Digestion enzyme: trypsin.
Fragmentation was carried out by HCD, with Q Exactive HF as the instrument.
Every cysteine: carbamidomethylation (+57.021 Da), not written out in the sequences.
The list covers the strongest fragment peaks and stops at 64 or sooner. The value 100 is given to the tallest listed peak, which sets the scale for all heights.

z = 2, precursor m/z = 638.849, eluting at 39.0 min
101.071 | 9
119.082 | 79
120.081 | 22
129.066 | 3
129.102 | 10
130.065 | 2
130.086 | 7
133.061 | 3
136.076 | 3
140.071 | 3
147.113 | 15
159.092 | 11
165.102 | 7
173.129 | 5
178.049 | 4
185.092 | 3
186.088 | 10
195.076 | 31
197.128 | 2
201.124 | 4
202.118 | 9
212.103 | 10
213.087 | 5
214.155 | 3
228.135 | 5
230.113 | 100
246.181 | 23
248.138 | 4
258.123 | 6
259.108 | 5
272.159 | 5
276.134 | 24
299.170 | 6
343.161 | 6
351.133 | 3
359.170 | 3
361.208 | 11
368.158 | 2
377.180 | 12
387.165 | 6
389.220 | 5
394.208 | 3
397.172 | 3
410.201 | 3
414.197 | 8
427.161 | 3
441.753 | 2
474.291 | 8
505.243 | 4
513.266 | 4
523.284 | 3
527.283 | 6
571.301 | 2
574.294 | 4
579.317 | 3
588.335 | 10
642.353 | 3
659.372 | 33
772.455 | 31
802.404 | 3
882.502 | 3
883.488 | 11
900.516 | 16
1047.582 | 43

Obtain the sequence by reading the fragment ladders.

The precursor is at m/z 638.849, its charge is 2+, and its neutral mass is 1275.683 Da.

Beginning at water plus a proton (19.018), read the y ions from the C-terminus:
y1 147.113: +128.095 = K
y2 246.181: +99.068 = V
y3 361.208: +115.027 = D
y4 474.291: +113.083 = L/I
y5 588.335: +114.044 = N
y6 659.372: +71.037 = A
y7 772.455: +113.083 = L/I
y8 900.516: +128.061 = Q
y9 1047.582: +147.066 = F
Gap from the last y ion to MH+: 229.11 = possibly Q + T

The b series is read from the N-terminus and starts from a proton (1.007):
b2 230.113: +229.106 = possibly Q + T
b3 377.180: +147.067 = F
b4 505.243: +128.063 = Q

These singly charged ions give only part of the sequence: [229.106]FQLANLDVK. I and L are not distinguished.

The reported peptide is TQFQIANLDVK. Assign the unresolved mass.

229.106 = TQ (calculated 229.106)
Total: 1275.682 Da calculated, 1275.683 Da from the precursor.

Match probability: 99%
Annotated peaks:
230.113  b2
1047.582  y9
659.372  y6
772.455  y7
276.134  int. QF
246.181  y2
120.081  imm F
900.516  y8
147.113  y1
377.180  b3
361.208  y3
883.488  y8-NH3
588.335  y5
186.088  int. AN
212.103  b2-H2O
129.102  y1-H2O
101.071  imm Q
202.118  a2
474.291  y4
414.197  int. ANLD
130.086  y1-NH3
343.161  int. NLD
299.170  int. IAN
389.220  int. FQI
228.135  int. NL
213.087  b2-NH3
505.243  b4
248.138  int. QF-CO
359.170  b3-H2O
579.317  y10-H2O^2+
882.502  y8-H2O
441.753  y8-H2O^2+